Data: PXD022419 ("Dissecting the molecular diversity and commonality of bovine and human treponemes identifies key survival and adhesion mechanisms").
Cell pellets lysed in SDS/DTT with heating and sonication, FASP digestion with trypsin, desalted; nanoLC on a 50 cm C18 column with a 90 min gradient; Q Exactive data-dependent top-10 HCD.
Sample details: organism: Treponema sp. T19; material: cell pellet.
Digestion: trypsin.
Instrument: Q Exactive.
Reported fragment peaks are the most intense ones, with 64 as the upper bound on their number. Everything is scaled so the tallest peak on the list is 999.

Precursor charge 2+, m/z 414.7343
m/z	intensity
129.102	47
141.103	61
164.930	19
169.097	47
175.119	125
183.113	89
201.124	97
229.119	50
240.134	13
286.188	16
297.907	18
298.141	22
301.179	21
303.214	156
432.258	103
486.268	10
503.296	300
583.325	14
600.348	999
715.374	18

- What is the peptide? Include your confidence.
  {"LDPAEKR": "99%"}

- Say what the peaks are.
  141.103 (internal PA-CO) | 169.097 (internal PA) | 175.119 (y1) | 201.124 (a2) | 229.119 (b2) | 286.188 (y2-NH3) | 298.141 (internal PAE) | 303.214 (y2) | 432.258 (y3) | 486.268 (y4-NH3) | 503.296 (y4) | 583.325 (y5-NH3) | 600.348 (y5) | 715.374 (y6)

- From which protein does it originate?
  30S ribosomal protein S1 (SAMN04487977_10186, A0A1H8ZTQ0, Treponema bryantii), residues 258 to 264; number of other genes with the same peptide: 2.

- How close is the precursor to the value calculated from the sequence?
  A theoretical m/z of 414.7323 puts the error at +4.7 ppm.

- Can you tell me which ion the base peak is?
  Peak m/z 600.348 -> y5: the last 5 residues (PAEKR), charge 1+.

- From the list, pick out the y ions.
  y1, y2, y3, y4, y5 and y6.